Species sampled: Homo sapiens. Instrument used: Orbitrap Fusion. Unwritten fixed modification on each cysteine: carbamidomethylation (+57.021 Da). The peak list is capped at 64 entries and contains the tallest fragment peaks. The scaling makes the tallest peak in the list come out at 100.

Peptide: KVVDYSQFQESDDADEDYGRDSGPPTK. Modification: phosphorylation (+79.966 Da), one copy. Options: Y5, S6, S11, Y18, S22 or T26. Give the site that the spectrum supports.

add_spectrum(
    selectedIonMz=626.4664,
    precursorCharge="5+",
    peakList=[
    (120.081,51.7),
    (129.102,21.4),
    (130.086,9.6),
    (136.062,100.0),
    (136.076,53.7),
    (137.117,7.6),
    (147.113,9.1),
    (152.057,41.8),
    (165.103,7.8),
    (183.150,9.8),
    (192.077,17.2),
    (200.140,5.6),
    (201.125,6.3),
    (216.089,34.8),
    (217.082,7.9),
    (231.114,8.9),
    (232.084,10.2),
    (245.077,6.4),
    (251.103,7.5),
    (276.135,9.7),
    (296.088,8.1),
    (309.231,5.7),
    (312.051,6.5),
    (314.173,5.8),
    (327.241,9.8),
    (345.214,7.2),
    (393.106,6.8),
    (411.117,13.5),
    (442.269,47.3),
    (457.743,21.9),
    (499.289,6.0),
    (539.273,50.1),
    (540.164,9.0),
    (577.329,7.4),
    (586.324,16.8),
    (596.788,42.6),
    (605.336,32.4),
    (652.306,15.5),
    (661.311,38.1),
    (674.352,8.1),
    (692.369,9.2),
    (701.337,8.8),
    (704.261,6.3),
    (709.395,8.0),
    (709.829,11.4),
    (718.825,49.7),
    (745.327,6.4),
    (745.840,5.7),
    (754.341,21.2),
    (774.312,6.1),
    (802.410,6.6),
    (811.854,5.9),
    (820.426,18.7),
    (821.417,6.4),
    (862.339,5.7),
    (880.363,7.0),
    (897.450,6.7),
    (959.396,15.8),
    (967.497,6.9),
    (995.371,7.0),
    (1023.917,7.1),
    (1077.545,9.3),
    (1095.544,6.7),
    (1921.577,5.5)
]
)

b_6 at 692.369, b_7 at 820.426 and b_8 at 967.497 will fit S11 but will not fit S6. For b_5 at 605.336, b_6 at 692.369 and b_7 at 820.426, S11 gives a match and placement on Y5 gives none. Compatible with y_11++ at 596.788, y_12++ at 661.311 and y_13++ at 718.825: S11. Not compatible: Y18. The site turns out to be S11: KVVDYSQFQES[Phospho]DDADEDYGRDSGPPTK.

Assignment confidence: 99%
Labelled peaks: 120.081 (immonium F) | 129.102 (y_1-H2O) | 130.086 (y_1-NH3) | 136.076 (immonium Y) | 147.113 (y_1) | 217.082 (internal DE-CO) | 245.077 (internal DE) | 251.103 (internal YS) | 276.135 (internal QF) | 309.231 (b_3-H2O) | 314.173 (internal VVD) | 327.241 (b_3) | 345.214 (y_3) | 442.269 (b_4) | 457.743 (y_9++) | 499.289 (y_5) | 539.273 (y_10++) | 586.324 (y_6) | 596.788 (y_11++) | 605.336 (b_5) | 652.306 (y_12-H2O++) | 661.311 (y_12++) | 674.352 (b_6-H2O) | 692.369 (b_6) | 709.829 (y_13-H2O++) | 718.825 (y_13++) | 745.840 (y_14-NH3++) | 754.341 (y_14++) | 802.410 (b_7-H2O) | 811.854 (y_15++) | 820.426 (b_7) | 821.417 (b_7 isotope) | 897.450 (y_9-NH3) | 967.497 (b_8) | 1077.545 (y_10) | 1095.544 (b_9)